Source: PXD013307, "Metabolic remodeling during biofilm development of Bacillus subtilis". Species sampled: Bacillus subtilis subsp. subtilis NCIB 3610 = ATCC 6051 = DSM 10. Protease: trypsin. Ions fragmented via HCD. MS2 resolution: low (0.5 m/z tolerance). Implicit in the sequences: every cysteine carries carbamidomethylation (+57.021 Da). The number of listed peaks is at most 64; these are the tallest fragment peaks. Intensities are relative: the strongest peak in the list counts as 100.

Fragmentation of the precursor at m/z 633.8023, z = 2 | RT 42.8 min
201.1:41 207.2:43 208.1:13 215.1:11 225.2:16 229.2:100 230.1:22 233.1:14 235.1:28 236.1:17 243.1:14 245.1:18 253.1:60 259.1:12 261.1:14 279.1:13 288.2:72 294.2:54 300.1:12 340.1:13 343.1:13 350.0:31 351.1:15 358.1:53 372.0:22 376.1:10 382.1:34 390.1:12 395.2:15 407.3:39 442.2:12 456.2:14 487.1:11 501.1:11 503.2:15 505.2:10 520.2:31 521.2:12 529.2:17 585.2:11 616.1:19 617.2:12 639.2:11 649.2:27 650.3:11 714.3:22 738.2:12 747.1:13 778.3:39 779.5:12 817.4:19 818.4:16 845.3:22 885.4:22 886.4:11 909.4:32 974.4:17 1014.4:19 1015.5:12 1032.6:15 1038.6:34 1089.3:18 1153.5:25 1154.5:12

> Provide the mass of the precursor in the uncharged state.
1265.590 Da, found by subtracting 1.00728 from the m/z and multiplying the difference by 2.

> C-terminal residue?
Lysine (K).

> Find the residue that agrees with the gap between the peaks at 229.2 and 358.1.
Observed 128.9, residue mass 129.0, matched to glutamate (E).

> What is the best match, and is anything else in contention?
LDEMEELLM(+15.99)K - 99%

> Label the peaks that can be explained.
201.1: a2 | 229.2: b2 | 294.2: y2 | 340.1: b3-H2O | 358.1: b3 | 390.1: y3-NH3 or y6++ | 407.3: y3 | 520.2: y4 | 521.2: y4 isotope | 649.2: y5 | 650.3: y5 isotope | 747.1: b6 | 778.3: y6 | 779.5: y6 isotope | 909.4: y7 | 1038.6: y8 | 1153.5: y9 | 1154.5: y9 isotope

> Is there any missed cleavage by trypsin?
None were missed.

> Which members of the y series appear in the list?
y2, y3, y4, y5, y6, y7, y8 and y9.